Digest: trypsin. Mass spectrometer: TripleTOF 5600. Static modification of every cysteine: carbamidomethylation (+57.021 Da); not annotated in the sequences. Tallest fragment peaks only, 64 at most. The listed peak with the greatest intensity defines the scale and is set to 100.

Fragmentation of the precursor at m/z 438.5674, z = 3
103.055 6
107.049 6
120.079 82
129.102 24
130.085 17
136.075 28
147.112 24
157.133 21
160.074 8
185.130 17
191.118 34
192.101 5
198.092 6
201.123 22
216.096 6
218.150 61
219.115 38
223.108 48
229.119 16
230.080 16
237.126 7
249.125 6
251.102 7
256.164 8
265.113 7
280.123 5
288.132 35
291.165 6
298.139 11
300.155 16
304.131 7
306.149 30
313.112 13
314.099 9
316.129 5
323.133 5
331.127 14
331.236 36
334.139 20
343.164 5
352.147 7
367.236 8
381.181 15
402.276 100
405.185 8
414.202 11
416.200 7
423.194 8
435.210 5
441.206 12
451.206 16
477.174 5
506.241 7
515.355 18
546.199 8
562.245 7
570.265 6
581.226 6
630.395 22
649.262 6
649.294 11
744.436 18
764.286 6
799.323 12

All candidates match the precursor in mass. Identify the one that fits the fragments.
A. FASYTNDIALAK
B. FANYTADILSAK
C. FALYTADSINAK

Answer: A (FASYTNDIALAK).

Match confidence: confident
Ions assigned: 120.079 is F immonium | 129.102 is y1-H2O | 130.085 is y1-NH3 | 136.075 is Y immonium | 147.112 is y1 | 157.133 is internal IA-CO | 185.130 is internal IA | 191.118 is a2 | 198.092 is internal TN-H2O | 201.123 is y2-NH3 | 216.096 is internal TN | 218.150 is y2 | 219.115 is b2 | 223.108 is internal SY-CO | 229.119 is internal DI | 230.080 is internal ND | 251.102 is internal SY | 256.164 is internal ALA | 288.132 is b3-H2O | 300.155 is internal DIA | 306.149 is b3 | 313.112 is internal TND-H2O | 331.127 is internal TND | 331.236 is y3 | 334.139 is internal SYT-H2O | 343.164 is internal NDI | 352.147 is internal SYT | 402.276 is y4 | 414.202 is internal NDIA | 423.194 is internal ASYT | 451.206 is b4-H2O | 515.355 is y5 | 570.265 is b5 | 630.395 is y6 | 744.436 is y7 | 799.323 is b7